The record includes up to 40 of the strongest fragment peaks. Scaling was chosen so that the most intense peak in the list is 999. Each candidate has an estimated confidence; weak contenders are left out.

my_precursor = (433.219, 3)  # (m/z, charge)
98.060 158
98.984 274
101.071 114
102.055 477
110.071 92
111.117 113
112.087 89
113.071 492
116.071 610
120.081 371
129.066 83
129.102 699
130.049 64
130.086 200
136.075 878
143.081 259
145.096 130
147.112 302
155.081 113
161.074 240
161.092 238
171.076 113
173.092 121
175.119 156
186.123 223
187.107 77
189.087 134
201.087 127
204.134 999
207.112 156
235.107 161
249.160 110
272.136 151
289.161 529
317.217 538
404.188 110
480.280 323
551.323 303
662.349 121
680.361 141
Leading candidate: (cam)-MKETAEAYLGK, 65%; something unlisted, 35%
Explained peaks:
98.060 158 <?>
98.984 274 <?>
101.071 114 <?>
102.055 477 <immonium E>
110.071 92 <?>
111.117 113 <?>
112.087 89 <?>
113.071 492 <?>
116.071 610 <?>
120.081 371 <?>
129.066 83 <?>
129.102 699 <y1-H2O+>
130.049 64 <?>
130.086 200 <y1-NH3+>
136.075 878 <immonium Y>
143.081 259 <?>
145.096 130 <?>
147.112 302 <y1+>
155.081 113 <?>
161.074 240 <a1+>
161.092 238 <?>
171.076 113 <?>
173.092 121 <?>
175.119 156 <?>
186.123 223 <y2-H2O+>
187.107 77 <y2-NH3+>
189.087 134 <?>
201.087 127 <?>
204.134 999 <y2+>
207.112 156 <?>
235.107 161 <?>
249.160 110 <?>
272.136 151 <?>
289.161 529 <?>
317.217 538 <y3+>
404.188 110 <?>
480.280 323 <y4+>
551.323 303 <?>
662.349 121 <y6-H2O+>
680.361 141 <y6+>

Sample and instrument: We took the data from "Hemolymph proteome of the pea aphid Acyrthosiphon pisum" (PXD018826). Source species: Acyrthosiphon pisum. Sample details: strain: LL01; material: hemolymph; extract: hemolymph supernatant, 2D gel spot, trypsin digest; fraction: 2D gel spot 7. Enzymatic digestion was performed using trypsin. Recorded on Q Exactive.